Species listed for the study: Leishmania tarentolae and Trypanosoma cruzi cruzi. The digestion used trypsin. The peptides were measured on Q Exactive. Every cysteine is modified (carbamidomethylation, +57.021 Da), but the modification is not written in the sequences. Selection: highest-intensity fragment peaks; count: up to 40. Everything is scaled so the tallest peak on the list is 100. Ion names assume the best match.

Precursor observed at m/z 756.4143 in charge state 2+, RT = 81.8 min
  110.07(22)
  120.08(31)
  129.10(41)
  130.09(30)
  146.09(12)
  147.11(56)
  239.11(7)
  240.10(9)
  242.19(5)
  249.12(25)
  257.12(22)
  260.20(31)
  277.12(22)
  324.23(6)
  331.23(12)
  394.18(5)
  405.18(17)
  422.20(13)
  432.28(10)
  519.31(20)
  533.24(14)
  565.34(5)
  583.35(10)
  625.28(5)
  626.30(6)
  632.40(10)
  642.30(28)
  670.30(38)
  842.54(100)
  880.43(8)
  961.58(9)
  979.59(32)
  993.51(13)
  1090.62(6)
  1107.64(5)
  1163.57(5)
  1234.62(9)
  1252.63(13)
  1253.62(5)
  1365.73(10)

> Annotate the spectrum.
{"110.07": "imm. H", "120.08": "imm. F", "129.10": "y1-18", "130.09": "y1-17", "147.11": "y1", "242.19": "y2-18", "249.12": "a2", "257.12": "int QQ", "260.20": "y2", "277.12": "b2", "324.23": "int PLL", "331.23": "y3", "394.18": "int QQH", "405.18": "b3", "432.28": "y4", "519.31": "y5", "533.24": "b4", "583.35": "int PLLSTA", "632.40": "y6", "642.30": "a5", "670.30": "b5", "842.54": "y8", "880.43": "b7", "961.58": "y9-18", "979.59": "y9", "993.51": "b8", "1090.62": "y10-17", "1107.64": "y10", "1163.57": "b10-18", "1234.62": "b11-18", "1252.63": "b11", "1365.73": "b12"}

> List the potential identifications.
#1 FEQQHPLLSTALK (prob. 99%)

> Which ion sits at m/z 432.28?
The identity of the m/z 432.28 peak is y4: the last 4 residues (TALK), charge 1+.

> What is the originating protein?
Uncharacterized protein (LtaPh_2005600, A0A640KEI6, Leishmania tarentolae), residues 132 to 144.

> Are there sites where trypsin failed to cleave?
None present.

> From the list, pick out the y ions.
y1, y2, y3, y4, y5, y6, y8, y9 and y10.